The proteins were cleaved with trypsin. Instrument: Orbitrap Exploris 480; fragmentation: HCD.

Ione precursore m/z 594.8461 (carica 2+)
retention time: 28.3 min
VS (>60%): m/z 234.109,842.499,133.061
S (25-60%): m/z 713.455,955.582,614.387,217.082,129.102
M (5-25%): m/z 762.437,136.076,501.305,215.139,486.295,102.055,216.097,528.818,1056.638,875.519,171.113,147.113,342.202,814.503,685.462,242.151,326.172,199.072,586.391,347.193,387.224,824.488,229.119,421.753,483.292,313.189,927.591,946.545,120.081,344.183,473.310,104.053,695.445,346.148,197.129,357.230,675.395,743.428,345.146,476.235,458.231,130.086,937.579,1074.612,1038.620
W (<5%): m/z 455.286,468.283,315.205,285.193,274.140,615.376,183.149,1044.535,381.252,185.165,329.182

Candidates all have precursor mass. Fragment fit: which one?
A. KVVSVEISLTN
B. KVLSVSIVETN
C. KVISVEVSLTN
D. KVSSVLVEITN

D, sequence KVSSVLVEITN. Matching b and y ions: 8 for A, 6 for B, 8 for C and 14 for D.

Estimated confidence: near certain
Matched peaks: 102.055 = immonium E; 133.061 = y1; 197.129 = int(IT-18); 215.139 = int(IT); 216.097 = y2-18; 217.082 = y2-17; 229.119 = int(VE); 234.109 = y2; 242.151 = b5-18^2; 274.140 = int(VSS); 315.205 = b3; 326.172 = int(EIT-18); 329.182 = y3-18; 342.202 = int(LVE); 344.183 = int(EIT); 347.193 = y3; 357.230 = b7^2; 387.224 = int(SSVL); 421.753 = b8^2; 455.286 = int(LVEI); 473.310 = a5; 476.235 = y4; 483.292 = b5-18; 501.305 = b5; 528.818 = b10^2; 586.391 = a6; 614.387 = b6; 685.462 = a7; 695.445 = b7-18; 713.455 = b7; 814.503 = a8; 824.488 = b8-18; 842.499 = b8; 927.591 = a9; 937.579 = b9-18; 955.582 = b9; 1038.620 = b10-18; 1056.638 = b10